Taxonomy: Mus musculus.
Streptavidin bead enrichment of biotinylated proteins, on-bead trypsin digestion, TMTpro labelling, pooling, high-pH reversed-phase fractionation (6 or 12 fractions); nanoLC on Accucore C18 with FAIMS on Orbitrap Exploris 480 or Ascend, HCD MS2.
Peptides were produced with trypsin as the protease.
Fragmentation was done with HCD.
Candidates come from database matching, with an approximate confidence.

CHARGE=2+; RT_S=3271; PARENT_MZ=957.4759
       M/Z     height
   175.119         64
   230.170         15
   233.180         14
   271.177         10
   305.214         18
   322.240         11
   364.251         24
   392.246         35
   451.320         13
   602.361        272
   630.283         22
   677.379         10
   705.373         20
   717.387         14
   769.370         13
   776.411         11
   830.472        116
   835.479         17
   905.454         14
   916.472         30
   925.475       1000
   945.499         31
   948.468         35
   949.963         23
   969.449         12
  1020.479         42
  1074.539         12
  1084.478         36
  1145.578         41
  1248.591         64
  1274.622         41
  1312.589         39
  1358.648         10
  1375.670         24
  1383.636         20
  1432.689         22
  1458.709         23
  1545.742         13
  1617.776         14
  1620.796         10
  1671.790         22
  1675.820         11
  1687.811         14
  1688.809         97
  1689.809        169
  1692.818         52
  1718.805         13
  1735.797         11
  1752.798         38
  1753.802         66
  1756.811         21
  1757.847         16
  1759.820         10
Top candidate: [TMTpro]-SM[Oxidation]TEAEDLDGGSLLR
Confidence in the match: confident, 99%
Other possibilities: none close
Modifications: a TMTpro tag on the N-terminus and oxidation on M2
Calculated mass: 1912.9373 Da
Mass error: -0.0 ppm
Explained intensity: 72%
Bonds covered: 10 of 14
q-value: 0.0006
Observed mass: 1912.937 Da
Cleavage: one end was not made by the enzyme
Peak labels: 175.119 [y(1) +R], 602.361 [y(6)], 717.387 [y(7) +D], 830.472 [y(8) +L], 945.499 [y(9) +D], 1074.539 [y(10) +E], 1145.578 [y(11) +A], 1274.622 [y(12) +E], 1375.670 [y(13) +T], 392.246 [b(1) +[TMTpro]-S], 769.370 [b(4) +M[Oxidation]TE], 969.449 [b(6) +AE], 1084.478 [b(7) +D], 1312.589 [b(9) +LD], 271.177 [y(2)-17], 1358.648 [y(13)-17], 1458.709 [y(14)-64], 705.373 [b(4)-64], 776.411 [b(5)-64], 905.454 [b(6)-64], 1020.479 [b(7)-64], 1248.591 [b(9)-64], 364.251 [a(1)], 925.475 [p-64(2+)], 948.468 [p-18(2+)], 305.214 [tag ion]